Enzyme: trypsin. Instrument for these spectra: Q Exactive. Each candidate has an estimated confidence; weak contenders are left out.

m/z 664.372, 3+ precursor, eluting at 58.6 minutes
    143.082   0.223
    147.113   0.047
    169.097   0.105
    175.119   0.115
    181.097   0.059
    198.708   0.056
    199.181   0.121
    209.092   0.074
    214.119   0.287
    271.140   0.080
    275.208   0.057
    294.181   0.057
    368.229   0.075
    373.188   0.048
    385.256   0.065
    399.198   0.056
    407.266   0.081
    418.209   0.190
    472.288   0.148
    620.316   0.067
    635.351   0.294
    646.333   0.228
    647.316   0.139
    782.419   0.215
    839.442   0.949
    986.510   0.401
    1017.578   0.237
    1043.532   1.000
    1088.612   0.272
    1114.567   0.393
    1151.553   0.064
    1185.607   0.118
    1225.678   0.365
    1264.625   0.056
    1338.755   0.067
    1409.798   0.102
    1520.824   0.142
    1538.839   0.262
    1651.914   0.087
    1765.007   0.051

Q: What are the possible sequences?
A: EPLIEAIHAGLEC[Carbamidomethyl]GIIKK - confident

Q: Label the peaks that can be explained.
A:
  147.113 y1
  209.092 b2-H2O
  275.208 y2
  1017.578 y9
  1088.612 y10
  1225.678 y11
  1338.755 y12
  1409.798 y13
  1520.824 y14-H2O
  1538.839 y14
  1651.914 y15
  1765.007 y16
Further peaks fit a co-eluting peptide: AAAAGFGFYSPLR (2+), giving b2 143.082, y1 175.119, b3 214.119, y3 385.256, y4 472.288, y5 635.351, y6 782.419, y7 839.442, y8 986.510, y9 1043.532, y10 1114.567, y11 1185.607